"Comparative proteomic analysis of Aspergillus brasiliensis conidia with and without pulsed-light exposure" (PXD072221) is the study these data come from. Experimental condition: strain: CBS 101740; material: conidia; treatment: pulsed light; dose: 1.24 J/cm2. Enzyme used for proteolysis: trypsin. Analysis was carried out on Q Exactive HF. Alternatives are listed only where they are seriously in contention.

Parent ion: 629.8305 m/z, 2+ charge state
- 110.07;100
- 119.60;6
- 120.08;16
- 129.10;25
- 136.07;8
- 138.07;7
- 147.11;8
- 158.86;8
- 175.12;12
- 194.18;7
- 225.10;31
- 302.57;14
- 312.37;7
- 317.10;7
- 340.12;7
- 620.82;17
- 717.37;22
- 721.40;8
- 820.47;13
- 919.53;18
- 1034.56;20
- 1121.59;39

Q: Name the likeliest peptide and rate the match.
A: HSDVVYNLVGR
ID confidence: 99%

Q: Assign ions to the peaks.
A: {"110.07": "imm. H", "1121.59": "y10", "225.10": "b2", "1034.56": "y9", "919.53": "y8", "620.82": "parent-H2O^2", "820.47": "y7", "175.12": "y1", "136.07": "imm. Y", "721.40": "y6", "340.12": "b3"}

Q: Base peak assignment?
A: The ion imm. H accounts for m/z 110.07: the immonium ion of histidine.